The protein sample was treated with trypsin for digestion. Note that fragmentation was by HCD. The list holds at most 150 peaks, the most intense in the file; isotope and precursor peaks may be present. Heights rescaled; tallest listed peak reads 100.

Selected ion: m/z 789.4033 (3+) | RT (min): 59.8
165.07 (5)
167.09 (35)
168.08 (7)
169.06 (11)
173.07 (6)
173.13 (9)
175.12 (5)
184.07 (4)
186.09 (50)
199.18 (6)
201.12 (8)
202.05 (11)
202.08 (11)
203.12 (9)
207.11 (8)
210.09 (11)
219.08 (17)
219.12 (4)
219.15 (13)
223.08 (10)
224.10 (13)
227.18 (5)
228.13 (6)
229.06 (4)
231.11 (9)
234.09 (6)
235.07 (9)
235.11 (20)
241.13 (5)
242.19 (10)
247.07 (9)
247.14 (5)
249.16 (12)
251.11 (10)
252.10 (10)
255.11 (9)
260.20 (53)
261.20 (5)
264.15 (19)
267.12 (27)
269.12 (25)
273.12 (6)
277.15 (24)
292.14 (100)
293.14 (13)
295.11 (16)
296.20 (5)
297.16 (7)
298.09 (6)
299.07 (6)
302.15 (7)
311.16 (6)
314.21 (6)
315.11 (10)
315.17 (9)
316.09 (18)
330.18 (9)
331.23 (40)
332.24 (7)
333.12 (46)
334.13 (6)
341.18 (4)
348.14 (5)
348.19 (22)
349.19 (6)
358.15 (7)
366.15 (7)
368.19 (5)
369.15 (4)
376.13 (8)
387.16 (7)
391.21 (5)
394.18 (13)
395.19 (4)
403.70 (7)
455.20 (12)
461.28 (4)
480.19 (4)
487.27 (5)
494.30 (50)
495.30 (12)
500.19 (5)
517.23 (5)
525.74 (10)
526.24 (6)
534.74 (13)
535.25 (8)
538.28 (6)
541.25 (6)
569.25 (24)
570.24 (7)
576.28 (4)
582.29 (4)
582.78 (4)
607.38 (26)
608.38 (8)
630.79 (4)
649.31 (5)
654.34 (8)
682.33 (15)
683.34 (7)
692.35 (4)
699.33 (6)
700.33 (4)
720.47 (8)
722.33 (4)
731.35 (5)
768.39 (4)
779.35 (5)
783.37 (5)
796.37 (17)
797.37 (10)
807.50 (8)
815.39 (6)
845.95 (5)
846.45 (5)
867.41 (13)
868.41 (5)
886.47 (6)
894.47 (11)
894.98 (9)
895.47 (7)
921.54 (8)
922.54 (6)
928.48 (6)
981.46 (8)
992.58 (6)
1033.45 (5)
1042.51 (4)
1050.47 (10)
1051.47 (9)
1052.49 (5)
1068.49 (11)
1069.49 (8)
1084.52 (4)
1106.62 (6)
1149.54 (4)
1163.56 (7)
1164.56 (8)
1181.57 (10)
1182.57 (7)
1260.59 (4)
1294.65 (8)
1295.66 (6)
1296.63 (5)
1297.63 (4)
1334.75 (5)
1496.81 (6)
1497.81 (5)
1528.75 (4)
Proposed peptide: NAM(ox)FVPH(cam)YNLNANSIIYALK (45%); or NAM(ox)FVPH(cam)YNLNANSILYALK (45%)
These differ only by I and L, which have the same mass.
Matched peaks under the best match: y2 at 260.20, y3 at 331.23, y4 at 494.30, y5 at 607.38, y6 at 720.47, y7 at 807.50, y8 at 921.54, y8(2+) at 461.28, y9 at 992.58, y10 at 1106.62, y13 at 1496.81, y14(2+) at 845.95, y15(2+) at 894.47, b2 at 186.09, b3 at 333.12, b4 at 480.19, b8 at 1033.45, b8(2+) at 517.23, b10 at 1260.59, b10(2+) at 630.79, y2-H2O at 242.19, y3-NH3 at 314.21, b2-H2O at 168.08, b2-NH3 at 169.06, b3-CH4SO at 269.12, b3-H2O at 315.11, b3-NH3 at 316.09, internal ANS-H2O at 255.11, internal ANS at 273.12, internal NSI-H2O at 297.16, internal NSI at 315.17, internal IYA at 348.19, internal AM(ox)F at 366.15, internal NANS at 387.16, internal VPH(cam) at 391.21, internal M(ox)FV at 394.18, internal PH(cam)Y at 455.20, internal FVPH(cam) at 538.28, internal PH(cam)YN at 569.25, internal PH(cam)YNL at 682.33, internal PH(cam)YNLN at 796.37, y2+i at 261.20, y3+i at 332.24, b3+i at 334.13, internal IYA+i at 349.19, internal M(ox)FV+i at 395.19, y4+i at 495.30, internal PH(cam)YN+i at 570.24, y5+i at 608.38, internal PH(cam)YNL+i at 683.34, internal PH(cam)YNLN+i at 797.37, y14(2+)+i at 846.45, y15(2+)+i at 894.98, y8+i at 922.54, y13+i at 1497.81